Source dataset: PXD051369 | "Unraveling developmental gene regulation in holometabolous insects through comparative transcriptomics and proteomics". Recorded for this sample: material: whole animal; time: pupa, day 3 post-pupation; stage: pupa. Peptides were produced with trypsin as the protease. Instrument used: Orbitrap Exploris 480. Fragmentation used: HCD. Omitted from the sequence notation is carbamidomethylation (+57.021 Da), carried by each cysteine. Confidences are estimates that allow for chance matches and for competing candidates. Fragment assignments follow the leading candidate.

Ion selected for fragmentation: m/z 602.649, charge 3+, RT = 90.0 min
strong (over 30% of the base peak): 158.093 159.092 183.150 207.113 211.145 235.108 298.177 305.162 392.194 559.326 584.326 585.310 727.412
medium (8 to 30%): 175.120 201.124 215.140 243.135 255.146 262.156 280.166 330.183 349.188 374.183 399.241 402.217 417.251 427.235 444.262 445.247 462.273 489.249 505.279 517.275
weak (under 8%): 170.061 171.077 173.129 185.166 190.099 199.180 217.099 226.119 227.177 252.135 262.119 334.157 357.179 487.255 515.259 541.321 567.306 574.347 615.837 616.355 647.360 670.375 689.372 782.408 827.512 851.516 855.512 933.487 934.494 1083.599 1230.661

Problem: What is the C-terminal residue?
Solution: Arginine, symbol R.

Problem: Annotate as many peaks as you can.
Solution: 175.12 y1 +R, 517.28 y5, 727.41 y7 +PL, 855.51 y8 +K, 1083.60 y10 +NN, 1230.66 y11 +F, 615.84 y11++, 689.37 y12++ +F, 782.41 y13++ +W, 243.14 b2 +IE, 158.09 y1-NH3, 402.22 y4-H2O, 215.14 a2, 280.17 int. LPS-H2O, 298.18 int. LPS, 159.09 immonium W

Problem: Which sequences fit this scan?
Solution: {"IEWFFNNKPLPSGTR": "99%"}

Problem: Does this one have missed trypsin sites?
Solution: It has none.

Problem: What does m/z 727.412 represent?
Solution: Ion: y7. m/z: 727.412. Corresponds to the last 7 residues (PLPSGTR), charge 1+.

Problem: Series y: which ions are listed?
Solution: y1, y5, y7, y8, y10, y11, y12 and y13.